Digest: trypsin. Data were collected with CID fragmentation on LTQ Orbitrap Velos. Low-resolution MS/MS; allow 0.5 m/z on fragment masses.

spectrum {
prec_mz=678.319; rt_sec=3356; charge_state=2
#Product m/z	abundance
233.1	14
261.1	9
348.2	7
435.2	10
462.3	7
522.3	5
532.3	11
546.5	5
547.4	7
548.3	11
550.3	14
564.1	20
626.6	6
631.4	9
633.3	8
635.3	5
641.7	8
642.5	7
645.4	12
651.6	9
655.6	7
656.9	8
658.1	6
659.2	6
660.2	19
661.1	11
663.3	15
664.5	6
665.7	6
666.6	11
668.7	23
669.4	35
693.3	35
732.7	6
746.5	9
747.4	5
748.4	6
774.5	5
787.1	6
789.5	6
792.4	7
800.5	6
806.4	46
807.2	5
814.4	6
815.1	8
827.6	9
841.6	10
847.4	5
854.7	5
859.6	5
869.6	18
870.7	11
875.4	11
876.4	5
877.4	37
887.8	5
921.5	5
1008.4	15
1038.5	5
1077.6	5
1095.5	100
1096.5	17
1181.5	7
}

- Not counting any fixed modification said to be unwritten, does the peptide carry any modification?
  No modifications to list.

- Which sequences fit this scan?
  FISMALEEMER
Certainty: 99%

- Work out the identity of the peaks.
  y9: 1095.5
y6: 806.4
y7: 877.4
precursor-18(2+): 669.4
y5: 693.3
y4: 564.1
y9 iso1: 1096.5
b6: 663.3
y8: 1008.4
a2: 233.1
b5: 550.3
b6-18: 645.4
y9(2+): 548.3
b5-18: 532.3
y3: 435.2
b2: 261.1
b10: 1181.5
b7: 792.4
b3: 348.2
b4-17: 462.3
b6 iso1: 664.5
y9-18: 1077.6
b8: 921.5
b7-18: 774.5
a6: 635.3
y6 iso1: 807.2
a5: 522.3

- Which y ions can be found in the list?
  y3, y4, y5, y6, y7, y8 and y9.

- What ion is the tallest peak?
  m/z 1095.5, ion y9, the last 9 residues (SMALEEMER), charge 1+.